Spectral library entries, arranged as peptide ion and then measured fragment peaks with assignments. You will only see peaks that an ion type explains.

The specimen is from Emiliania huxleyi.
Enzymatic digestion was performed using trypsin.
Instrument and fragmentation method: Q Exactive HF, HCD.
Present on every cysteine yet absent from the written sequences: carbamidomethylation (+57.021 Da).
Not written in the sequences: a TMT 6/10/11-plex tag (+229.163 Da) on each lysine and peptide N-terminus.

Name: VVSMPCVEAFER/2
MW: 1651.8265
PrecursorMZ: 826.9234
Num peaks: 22
102.06 15 imm. E
112.09 18 imm. R-NH3
120.08 81 imm. F
158.09 42 y_1-NH3
175.12 182 y_1
230.17 999 cleaved tag
287.14 18 y_2-NH3
301.24 185 a_1
329.24 286 b_1
357.16 35 PCV internal
400.31 29 a_2
428.31 125 b_2
486.20 30 PCVE internal
497.33 61 b_3-H2O
515.34 159 b_3
522.27 59 y_4
618.39 25 a_4
628.37 33 b_4-H2O
646.38 92 b_4
903.46 30 b_6
1007.46 43 y_8
1324.60 16 y_11
Est. probability: 99%

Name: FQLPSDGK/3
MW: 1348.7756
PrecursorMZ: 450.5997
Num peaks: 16
120.08 183 imm. F
230.17 999 cleaved tag
282.11 31 PSD-H2O internal
300.12 20 PSD internal
349.24 113 a_1
376.28 175 y_1
377.24 407 b_1
433.30 489 y_2
477.30 154 a_2
505.30 623 b_2
548.32 107 y_3
590.39 96 a_3
617.35 32 y_4-H2O
618.38 113 b_3
635.36 134 y_4
714.40 16 y_5-H2O
Est. probability: 99%

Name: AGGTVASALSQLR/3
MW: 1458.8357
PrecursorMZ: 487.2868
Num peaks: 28
101.07 27 imm. Q
112.09 23 imm. R-NH3
158.09 100 y_1-NH3
175.12 326 y_1
216.10 46 GGT internal
230.17 999 cleaved tag
271.18 64 y_2-NH3
273.21 45 a_1
288.20 54 y_2
301.21 83 b_1
311.17 22 LSQ-H2O internal
329.18 21 LSQ internal
358.23 45 b_2
399.24 23 y_3-NH3
415.25 105 b_3
416.26 31 y_3
498.29 175 b_4-H2O
503.29 203 y_4
516.30 360 b_4
587.37 70 a_5
597.36 22 b_5-H2O
615.37 172 b_5
616.38 140 y_5
686.40 42 b_6
687.41 43 y_6
755.42 45 b_7-H2O
773.43 21 b_7
774.45 32 y_7
Est. probability: 99%

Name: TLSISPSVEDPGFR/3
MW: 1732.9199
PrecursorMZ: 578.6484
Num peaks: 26
112.09 25 imm. R-NH3
120.08 168 imm. F
157.11 24 y_1-H2O
158.09 93 y_1-NH3
175.12 353 y_1
230.17 999 cleaved tag
238.63 40 y_4 2+
302.15 39 PGF internal
303.22 40 a_1
331.22 137 b_1
379.21 24 y_3
416.31 31 a_2
426.29 31 b_2-H2O
444.30 170 b_2
458.25 26 y_4-H2O
459.24 98 y_4-NH3
476.26 907 y_4
503.34 47 a_3
513.32 165 b_3-H2O
531.33 322 b_3
616.42 51 a_4
626.41 76 b_4-H2O
644.42 123 b_4
713.44 64 b_5-H2O
731.45 77 b_5
906.43 24 y_8
Est. probability: 99%

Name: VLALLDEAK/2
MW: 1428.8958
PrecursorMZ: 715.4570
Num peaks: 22
102.06 14 imm. E
230.17 999 cleaved tag
301.24 224 a_1
329.24 354 b_1
376.28 215 y_1
414.33 25 a_2
442.32 245 b_2
447.31 127 y_2
485.37 28 a_3
513.36 251 b_3
558.35 23 y_3-H2O
576.36 133 y_3
598.45 22 a_4
626.44 104 b_4
691.38 55 y_4
739.53 27 b_5
804.47 36 y_5
854.56 59 b_6
917.55 33 y_6
983.60 26 b_7
988.59 31 y_7
1101.67 38 y_8
Est. probability: 99%

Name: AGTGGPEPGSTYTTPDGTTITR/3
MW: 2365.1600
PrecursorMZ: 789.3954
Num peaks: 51
136.08 662 imm. Y
145.06 38 GS internal
155.08 603 GP internal
158.09 59 y_1-NH3
175.12 257 y_1
185.09 279 PD-CO internal
199.11 65 TP internal
209.09 32 PE-H2O internal
213.09 105 PD internal
224.10 412 PGS-H2O internal
227.10 240 PE internal
230.17 549 cleaved tag
237.12 212 TY-CO internal
242.11 254 PGS internal
247.11 97 TY-H2O internal
259.14 81 y_2-NH3
265.12 57 TY internal
270.11 54 PDG internal
273.21 107 a_1
276.17 130 y_2
301.21 235 b_1
324.16 35 PEP internal
343.16 40 PGST internal
358.23 119 b_2
371.16 32 EPGS internal
372.22 32 y_3-NH3
381.18 43 GPEP internal
389.25 60 y_3
430.73 84 y_8 2+
431.28 61 a_3
441.27 49 b_3-H2O
459.28 199 b_3
490.30 99 y_4
498.29 32 b_4-H2O
516.30 279 b_4
545.33 115 a_5
555.31 46 b_5-H2O
573.32 978 b_5
591.35 33 y_5
630.36 50 y_6-H2O
648.37 659 y_6
670.37 69 b_6
763.39 115 y_7
771.42 410 a_7
799.41 999 b_7
860.45 439 y_8
953.49 70 b_9
961.50 84 y_9
1022.51 34 b_10-H2O
1062.54 73 y_10
1123.56 43 b_11-H2O
Est. probability: 99%